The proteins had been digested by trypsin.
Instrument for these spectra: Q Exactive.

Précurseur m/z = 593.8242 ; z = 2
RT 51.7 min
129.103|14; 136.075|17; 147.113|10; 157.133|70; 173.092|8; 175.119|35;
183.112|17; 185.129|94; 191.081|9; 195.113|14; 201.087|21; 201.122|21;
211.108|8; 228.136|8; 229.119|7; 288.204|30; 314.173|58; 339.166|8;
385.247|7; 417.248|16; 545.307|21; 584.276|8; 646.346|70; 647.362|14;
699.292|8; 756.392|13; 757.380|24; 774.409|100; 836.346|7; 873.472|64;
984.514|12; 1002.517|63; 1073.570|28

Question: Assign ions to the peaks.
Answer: 157.133 is a2; 173.092 is int. AE-CO; 175.119 is y1; 185.129 is b2; 201.087 is int. AE; 201.122 is int. EV-CO; 211.108 is int. EV-H2O; 228.136 is int. VQ; 229.119 is int. EV; 288.204 is y2; 314.173 is b3; 417.248 is y3; 545.307 is y4; 646.346 is y5; 756.392 is y6-H2O; 757.380 is y6-NH3; 774.409 is y6; 873.472 is y7; 984.514 is y8-H2O; 1002.517 is y8; 1073.570 is y9

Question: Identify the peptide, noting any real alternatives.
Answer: LAEVQTQELR [very strong, 99%]